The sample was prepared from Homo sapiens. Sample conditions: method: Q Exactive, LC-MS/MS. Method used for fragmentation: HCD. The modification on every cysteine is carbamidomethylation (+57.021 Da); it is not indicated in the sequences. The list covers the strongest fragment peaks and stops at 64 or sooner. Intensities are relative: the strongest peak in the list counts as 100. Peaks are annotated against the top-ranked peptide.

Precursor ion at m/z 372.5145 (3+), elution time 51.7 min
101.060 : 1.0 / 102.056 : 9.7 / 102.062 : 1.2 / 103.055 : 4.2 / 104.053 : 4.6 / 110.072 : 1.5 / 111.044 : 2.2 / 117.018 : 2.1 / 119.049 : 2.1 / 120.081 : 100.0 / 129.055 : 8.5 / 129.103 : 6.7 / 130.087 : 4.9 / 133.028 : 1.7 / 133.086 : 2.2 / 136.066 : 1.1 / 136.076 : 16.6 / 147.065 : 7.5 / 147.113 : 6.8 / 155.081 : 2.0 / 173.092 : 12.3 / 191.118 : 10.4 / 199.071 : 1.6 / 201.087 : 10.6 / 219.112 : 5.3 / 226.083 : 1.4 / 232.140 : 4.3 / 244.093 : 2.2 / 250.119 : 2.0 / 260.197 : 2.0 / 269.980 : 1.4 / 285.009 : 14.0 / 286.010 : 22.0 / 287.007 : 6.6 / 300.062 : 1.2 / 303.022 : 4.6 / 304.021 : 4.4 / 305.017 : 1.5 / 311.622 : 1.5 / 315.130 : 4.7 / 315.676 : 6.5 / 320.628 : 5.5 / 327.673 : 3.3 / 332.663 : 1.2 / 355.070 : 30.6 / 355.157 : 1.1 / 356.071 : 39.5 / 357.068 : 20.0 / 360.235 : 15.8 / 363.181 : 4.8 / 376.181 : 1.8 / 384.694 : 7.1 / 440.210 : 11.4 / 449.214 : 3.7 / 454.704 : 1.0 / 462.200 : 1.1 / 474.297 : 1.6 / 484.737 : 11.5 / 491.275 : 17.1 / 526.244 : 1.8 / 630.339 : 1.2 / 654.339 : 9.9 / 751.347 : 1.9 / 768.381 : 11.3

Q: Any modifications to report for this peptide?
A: No.

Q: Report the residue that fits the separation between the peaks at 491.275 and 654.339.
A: Gap 163.064: tyrosine (Y), residue mass 163.063.

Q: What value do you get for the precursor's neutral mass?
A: 1114.522 Da. Working: subtract the proton mass 1.00728 from the m/z, then multiply by 3.

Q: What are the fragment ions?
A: 147.113 y1+ +K, 360.235 y3+ +GR, 491.275 y4+ +M, 654.339 y5+ +Y, 327.673 y5++, 768.381 y6+ +N, 384.694 y6++, 449.214 y7++ +E, 484.737 y8++ +A, 219.112 b2+ +FA, 462.200 b4+ +EN, 129.103 y1-H2O+, 130.087 y1-NH3+, 376.181 y6-NH3++, 440.210 y7-H2O++, 191.118 a2+, 173.092 internal AE-CO, 201.087 internal AE, 226.083 internal EN-H2O, 244.093 internal EN, 315.130 internal AEN, 102.056 Imm-E, 104.053 Imm-M, 120.081 Imm-F, 136.076 Imm-Y

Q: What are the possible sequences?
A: FAENYMGRK (99%)